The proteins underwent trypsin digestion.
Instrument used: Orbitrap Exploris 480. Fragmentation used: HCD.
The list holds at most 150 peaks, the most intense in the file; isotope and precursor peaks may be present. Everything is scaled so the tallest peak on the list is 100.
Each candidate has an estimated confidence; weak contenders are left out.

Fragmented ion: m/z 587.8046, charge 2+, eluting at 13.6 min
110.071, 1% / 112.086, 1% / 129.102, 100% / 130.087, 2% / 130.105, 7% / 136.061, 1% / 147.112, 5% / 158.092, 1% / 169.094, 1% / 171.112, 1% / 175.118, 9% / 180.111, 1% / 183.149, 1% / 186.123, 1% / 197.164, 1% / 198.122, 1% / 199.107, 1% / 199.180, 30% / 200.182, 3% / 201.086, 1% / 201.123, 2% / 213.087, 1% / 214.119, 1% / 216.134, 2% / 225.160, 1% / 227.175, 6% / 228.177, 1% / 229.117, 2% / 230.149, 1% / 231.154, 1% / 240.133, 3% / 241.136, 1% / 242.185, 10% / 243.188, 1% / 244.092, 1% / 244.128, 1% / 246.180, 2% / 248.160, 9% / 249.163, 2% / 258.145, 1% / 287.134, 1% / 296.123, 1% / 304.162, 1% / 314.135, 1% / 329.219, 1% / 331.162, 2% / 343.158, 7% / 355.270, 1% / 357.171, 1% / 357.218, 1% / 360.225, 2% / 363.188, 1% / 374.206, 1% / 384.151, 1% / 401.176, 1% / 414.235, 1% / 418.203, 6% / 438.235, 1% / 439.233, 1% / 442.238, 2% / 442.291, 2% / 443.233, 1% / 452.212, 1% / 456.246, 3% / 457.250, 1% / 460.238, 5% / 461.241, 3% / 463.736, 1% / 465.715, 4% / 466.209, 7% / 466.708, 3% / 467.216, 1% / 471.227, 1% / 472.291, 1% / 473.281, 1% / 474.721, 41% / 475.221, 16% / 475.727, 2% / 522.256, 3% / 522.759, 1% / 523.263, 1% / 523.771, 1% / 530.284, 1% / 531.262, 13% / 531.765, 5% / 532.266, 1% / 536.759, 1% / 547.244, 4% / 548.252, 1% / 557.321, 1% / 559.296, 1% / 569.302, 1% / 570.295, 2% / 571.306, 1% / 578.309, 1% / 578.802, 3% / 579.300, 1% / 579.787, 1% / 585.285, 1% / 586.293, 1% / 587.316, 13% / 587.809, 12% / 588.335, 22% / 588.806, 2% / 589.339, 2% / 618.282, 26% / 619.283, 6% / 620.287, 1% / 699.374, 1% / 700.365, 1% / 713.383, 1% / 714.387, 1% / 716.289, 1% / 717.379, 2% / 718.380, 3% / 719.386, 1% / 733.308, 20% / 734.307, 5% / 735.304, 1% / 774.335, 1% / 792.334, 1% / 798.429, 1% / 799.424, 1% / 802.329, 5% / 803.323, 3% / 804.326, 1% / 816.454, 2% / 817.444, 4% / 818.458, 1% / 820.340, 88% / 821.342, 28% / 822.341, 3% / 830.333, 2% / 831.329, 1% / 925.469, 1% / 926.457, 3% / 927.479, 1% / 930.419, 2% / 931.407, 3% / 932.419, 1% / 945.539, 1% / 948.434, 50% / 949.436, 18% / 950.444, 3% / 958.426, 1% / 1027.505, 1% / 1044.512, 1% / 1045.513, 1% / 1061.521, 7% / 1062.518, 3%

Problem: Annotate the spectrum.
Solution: 175.118 y1, 304.162 y2, 418.203 y3, 547.244 y4, 618.282 y5, 733.308 y6, 820.340 y7, 948.434 y8, 474.721 y8^2+, 1061.521 y9, 531.262 y9^2+, 227.175 b2, 355.270 b3, 158.092 y1-NH3, 287.134 y2-NH3, 401.176 y3-NH3, 716.289 y6-NH3, 802.329 y7-H2O, 930.419 y8-H2O, 931.407 y8-NH3, 465.715 y8-H2O^2+, 466.209 y8-NH3^2+, 522.256 y9-H2O^2+, 199.180 a2, 578.802 precursor-H2O^2+, 198.122 internal KS-H2O, 201.086 internal AE, 216.134 internal KS, 242.185 internal LK, 244.092 internal EN, 329.219 internal LKS, 331.162 internal KSD, 112.086 Imm-R-NH3, 200.182 a2 isotope, 228.177 b2 isotope, 243.188 internal LK isotope, 466.708 y8-NH3^2+ isotope, 475.221 y8^2+ isotope, 475.727 y8^2+ 2nd isotope, 522.759 y9-H2O^2+ isotope, 531.765 y9^2+ isotope, 532.266 y9^2+ 2nd isotope, 548.252 y4 isotope, 579.300 precursor-H2O^2+ isotope, 619.283 y5 isotope, 620.287 y5 2nd isotope, 734.307 y6 isotope, 735.304 y6 2nd isotope, 821.342 y7 isotope, 822.341 y7 2nd isotope, 932.419 y8-NH3 isotope, 949.436 y8 isotope, 950.444 y8 2nd isotope, 1062.518 y9 isotope

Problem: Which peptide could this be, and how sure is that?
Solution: {"ILKSDAENER": "99%"}

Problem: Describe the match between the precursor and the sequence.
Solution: Computed m/z 587.8068, giving -3.7 ppm error.

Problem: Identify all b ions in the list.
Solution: b2 and b3.

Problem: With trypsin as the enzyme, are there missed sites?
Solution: It contains 1, located after K3.